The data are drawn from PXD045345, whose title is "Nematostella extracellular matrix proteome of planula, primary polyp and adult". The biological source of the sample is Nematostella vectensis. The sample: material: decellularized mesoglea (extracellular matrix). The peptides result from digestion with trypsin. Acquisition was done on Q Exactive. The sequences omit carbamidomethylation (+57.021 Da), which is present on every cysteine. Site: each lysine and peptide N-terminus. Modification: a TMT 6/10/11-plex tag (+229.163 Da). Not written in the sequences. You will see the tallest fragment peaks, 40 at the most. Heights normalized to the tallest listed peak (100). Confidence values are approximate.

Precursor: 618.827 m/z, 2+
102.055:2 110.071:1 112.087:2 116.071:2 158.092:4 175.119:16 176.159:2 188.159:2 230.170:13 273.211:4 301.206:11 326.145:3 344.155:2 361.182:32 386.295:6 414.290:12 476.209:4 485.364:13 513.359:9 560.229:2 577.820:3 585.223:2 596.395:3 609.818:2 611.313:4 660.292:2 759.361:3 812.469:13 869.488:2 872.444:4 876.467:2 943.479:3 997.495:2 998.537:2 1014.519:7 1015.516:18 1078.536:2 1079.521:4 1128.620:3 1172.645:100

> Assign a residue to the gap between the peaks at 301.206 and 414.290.
A difference of 113.084 is observed; it matches leucine or isoleucine (L/I), residue mass 113.084.

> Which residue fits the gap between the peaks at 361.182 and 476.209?
Between the peaks lies a gap of 115.027, matching aspartate (D), for which the residue mass is 115.027.

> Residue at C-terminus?
R, arginine.

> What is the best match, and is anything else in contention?
AIVM[+15.9949]TDGER (confidence 99%)

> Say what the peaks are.
361.18 y3, 175.12 y1, 230.17 whole tag, 812.47 b6-CH4SO, 485.36 a3, 414.29 b2, 301.21 b1, 513.36 b3, 386.30 a2, 273.21 a1, 158.09 y1-NH3, 476.21 y4, 872.44 y8-CH4SO, 759.36 y7-CH4SO, 596.40 b4-CH4SO, 112.09 imm R-NH3, 660.29 y6-CH4SO, 609.82 parent-H2O++, 998.54 b8-CH4SO, 560.23 y5-NH3, 869.49 b7-CH4SO, 876.47 b6, 344.16 y3-NH3, 102.06 imm E

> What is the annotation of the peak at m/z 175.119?
The peak at m/z 175.119 is the ion y1, which here means the last residue (R), charge 1+.